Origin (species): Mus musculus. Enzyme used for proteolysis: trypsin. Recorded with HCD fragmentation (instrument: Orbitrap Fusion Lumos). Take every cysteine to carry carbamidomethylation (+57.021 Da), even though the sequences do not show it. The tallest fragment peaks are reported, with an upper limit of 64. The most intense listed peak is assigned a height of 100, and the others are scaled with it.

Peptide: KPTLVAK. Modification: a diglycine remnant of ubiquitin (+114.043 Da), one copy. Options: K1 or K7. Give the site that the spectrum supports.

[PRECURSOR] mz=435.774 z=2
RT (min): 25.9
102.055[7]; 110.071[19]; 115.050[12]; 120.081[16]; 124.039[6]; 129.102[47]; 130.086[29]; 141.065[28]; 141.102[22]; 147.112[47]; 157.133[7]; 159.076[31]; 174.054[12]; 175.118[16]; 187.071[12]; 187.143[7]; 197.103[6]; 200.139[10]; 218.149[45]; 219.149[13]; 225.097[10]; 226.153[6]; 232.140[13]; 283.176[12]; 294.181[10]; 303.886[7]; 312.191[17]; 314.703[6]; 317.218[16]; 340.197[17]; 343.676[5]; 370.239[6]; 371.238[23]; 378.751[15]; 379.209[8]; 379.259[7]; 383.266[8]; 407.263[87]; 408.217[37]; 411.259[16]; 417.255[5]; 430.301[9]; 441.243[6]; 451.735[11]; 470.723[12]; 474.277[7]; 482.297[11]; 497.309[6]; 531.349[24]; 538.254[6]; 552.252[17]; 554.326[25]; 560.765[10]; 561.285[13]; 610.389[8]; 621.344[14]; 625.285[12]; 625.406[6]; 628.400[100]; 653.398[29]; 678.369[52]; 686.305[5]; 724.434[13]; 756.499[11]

Placement on K1 fits y1 at 147.112, y2 at 218.149 and y6 at 628.400; placement on K7 does not. The peptide is K(gg)PTLVAK; the site is K1.

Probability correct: 0.99
Fragment annotation:
* 129.102 = y1-H2O
* 130.086 = y1-NH3
* 147.112 = y1
* 200.139 = y2-H2O
* 218.149 = y2
* 294.181 = int(PTL-H2O)
* 312.191 = int(PTL)
* 314.703 = y6(2+)
* 317.218 = y3
* 340.197 = b2
* 411.259 = int(PTLV)
* 430.301 = y4
* 441.243 = b3
* 482.297 = int(PTLVA)
* 531.349 = y5
* 554.326 = b4
* 610.389 = y6-H2O
* 625.406 = a5
* 628.400 = y6
* 653.398 = b5
* 724.434 = b6